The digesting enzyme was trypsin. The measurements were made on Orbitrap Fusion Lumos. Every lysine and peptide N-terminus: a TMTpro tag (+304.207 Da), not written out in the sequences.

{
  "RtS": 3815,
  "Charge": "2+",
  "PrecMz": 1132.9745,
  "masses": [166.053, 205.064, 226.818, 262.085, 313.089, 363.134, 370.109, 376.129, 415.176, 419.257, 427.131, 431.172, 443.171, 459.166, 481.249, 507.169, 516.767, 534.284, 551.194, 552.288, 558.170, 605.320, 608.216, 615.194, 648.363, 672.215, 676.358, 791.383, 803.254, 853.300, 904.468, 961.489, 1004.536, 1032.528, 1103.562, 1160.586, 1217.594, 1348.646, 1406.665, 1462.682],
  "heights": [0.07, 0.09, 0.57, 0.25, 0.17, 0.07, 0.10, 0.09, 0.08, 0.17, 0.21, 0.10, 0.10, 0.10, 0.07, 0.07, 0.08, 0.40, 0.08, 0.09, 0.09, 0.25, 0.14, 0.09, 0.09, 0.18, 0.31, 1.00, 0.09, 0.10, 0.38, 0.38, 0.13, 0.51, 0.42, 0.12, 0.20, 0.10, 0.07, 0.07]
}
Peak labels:
m/z 166.053: y1 +M(ox)
m/z 313.089: y2 +M(ox)
m/z 370.109: y3 +G
m/z 427.131: y4 +G
m/z 558.170: y5 +M
m/z 615.194: y6 +G
m/z 672.215: y7 +G
m/z 803.254: y8 +M
m/z 419.257: b1 +N
m/z 534.284: b2 +D
m/z 605.320: b3 +A
m/z 676.358: b4 +A
m/z 791.383: b5 +D
m/z 904.468: b6 +L
m/z 961.489: b7 +G
m/z 1032.528: b8 +A
m/z 1103.562: b9 +A
m/z 1160.586: b10 +G
m/z 1348.646: b12 +GM
m/z 1462.682: b14 +GG
m/z 363.134: y4-CH4SO
m/z 551.194: y6-CH4SO
m/z 608.216: y7-CH4SO
m/z 853.300: y10-CH4SO
m/z 648.363: a4
m/z 1004.536: a8
m/z 205.064: GM(ox) internal
m/z 262.085: GGM(ox) internal
Likeliest peptide: NDAADLGAAGGMGGMGGMGGM(ox)M(ox) (99%)
Modified residues: oxidation on M21 and oxidation on M22
Calculated mass: 2263.9325 Da
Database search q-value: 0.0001
Observed mass: 2263.934 Da
Order not fixed by the main ion series: G11-M12